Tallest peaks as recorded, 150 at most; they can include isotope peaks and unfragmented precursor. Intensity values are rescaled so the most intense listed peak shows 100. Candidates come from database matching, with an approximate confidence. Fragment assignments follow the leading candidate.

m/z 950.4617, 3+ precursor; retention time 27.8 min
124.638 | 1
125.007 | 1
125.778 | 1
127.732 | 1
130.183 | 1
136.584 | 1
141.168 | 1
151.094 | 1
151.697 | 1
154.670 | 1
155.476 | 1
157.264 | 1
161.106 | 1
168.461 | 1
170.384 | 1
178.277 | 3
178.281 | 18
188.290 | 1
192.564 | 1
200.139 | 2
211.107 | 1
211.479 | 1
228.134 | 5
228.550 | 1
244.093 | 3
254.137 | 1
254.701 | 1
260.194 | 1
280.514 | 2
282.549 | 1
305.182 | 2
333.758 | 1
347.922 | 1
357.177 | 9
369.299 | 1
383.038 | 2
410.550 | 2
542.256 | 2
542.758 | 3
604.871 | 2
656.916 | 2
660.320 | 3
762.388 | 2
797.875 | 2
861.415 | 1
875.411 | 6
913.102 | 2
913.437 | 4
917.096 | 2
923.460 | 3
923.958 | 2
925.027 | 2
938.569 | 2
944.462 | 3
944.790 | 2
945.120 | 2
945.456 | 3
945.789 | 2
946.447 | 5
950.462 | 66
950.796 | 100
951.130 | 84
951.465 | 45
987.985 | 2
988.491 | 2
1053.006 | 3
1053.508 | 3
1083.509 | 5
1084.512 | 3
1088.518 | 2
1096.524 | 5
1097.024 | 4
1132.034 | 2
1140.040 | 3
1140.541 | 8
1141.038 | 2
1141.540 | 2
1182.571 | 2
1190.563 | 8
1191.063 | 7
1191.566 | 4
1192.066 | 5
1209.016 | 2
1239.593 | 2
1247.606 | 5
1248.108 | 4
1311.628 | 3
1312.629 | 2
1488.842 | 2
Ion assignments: {"200.14": "a2+", "211.11": "b2-NH3+", "228.13": "b2+", "244.09": "int NE", "305.18": "y3+", "357.18": "b3+", "542.26": "y10++", "542.76": "y10++ isotope", "660.32": "y6+", "762.39": "y14++", "875.41": "y8+", "923.46": "y17++", "923.96": "y17++ isotope", "944.46": "p-H2O+++", "944.79": "p-H2O+++ isotope", "945.12": "p-H2O+++ 2nd isotope", "945.46": "p-H2O+++ 3rd isotope", "946.45": "y9+", "950.46": "p+++", "950.80": "p+++ isotope", "951.13": "p+++ 2nd isotope", "951.47": "p+++ 3rd isotope", "987.99": "b18++", "988.49": "b18++ isotope", "1053.01": "y19++", "1053.51": "y19++ isotope", "1083.51": "y10+", "1084.51": "y10+ isotope", "1096.52": "y20++", "1097.02": "y20++ isotope", "1140.04": "y21++", "1140.54": "y21++ isotope", "1141.04": "y21++ 2nd isotope", "1141.54": "y21++ 3rd isotope", "1182.57": "y11+", "1190.56": "y22++", "1191.06": "y22++ isotope", "1191.57": "y22++ 2nd isotope", "1192.07": "y22++ 3rd isotope", "1311.63": "y24++"}
Assignment: LNELTSSMQGHQVEIVHANTPEESAK
Confidence in the match: 0.99
Elemental formula: C119H193N35O44S; Calculated mass: 2848.3661 Da; Matched intensity: 82%; Bonds covered: 14 of 25; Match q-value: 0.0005; Protein match: Probable phosphate butyryltransferase (yqiS, P54530)

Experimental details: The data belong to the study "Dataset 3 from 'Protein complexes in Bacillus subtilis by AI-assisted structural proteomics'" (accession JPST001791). Taxonomy: Bacillus subtilis subsp. subtilis str. 168. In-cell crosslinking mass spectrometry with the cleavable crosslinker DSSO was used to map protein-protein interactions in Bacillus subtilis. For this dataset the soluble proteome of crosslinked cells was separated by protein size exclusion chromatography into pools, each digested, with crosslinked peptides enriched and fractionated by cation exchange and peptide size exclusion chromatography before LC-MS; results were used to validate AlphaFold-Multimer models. Experimental condition: strain: 168; material: cells, soluble proteome; treatment: in-cell crosslinking with DSSO; extract: crosslinked peptides enriched by cation exchange and size exclusion chromatography. Proteins were subjected to digestion with trypsin. Analysis was carried out on Orbitrap Fusion Lumos.